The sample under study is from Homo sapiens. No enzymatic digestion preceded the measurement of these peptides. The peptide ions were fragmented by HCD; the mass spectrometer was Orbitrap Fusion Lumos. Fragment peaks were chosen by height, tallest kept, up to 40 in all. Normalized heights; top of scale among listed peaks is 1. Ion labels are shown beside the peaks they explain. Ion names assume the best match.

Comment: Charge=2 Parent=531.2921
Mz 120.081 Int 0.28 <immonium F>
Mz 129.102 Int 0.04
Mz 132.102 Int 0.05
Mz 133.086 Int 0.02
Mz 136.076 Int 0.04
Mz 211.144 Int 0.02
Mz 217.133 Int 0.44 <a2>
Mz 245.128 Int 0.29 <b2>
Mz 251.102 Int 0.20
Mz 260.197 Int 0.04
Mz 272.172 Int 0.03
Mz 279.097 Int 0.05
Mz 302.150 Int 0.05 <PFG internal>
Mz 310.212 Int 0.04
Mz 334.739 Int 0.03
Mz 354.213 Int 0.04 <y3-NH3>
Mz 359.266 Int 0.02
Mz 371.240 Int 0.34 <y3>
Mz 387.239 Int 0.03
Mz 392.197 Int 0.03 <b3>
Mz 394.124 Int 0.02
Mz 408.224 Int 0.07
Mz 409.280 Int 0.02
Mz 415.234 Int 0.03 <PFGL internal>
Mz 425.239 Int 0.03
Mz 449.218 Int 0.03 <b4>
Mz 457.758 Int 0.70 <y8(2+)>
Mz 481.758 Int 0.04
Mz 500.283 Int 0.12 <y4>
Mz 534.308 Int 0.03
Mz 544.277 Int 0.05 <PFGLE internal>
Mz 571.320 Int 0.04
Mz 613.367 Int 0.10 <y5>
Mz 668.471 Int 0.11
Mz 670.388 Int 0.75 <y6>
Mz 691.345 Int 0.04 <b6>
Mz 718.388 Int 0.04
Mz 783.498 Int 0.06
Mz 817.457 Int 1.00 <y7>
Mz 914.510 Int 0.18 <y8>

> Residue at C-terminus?
Valine [V].

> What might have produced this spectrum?
FPFGLEPRV (near certain)
Further peaks fit a co-eluting peptide: DYDPLVVKL, 2+, precursor 531.30. Ions: 132.10 y1, 260.20 y2, 279.10 b2, 359.27 y3, 394.12 b3, 668.47 y6, 783.50 y7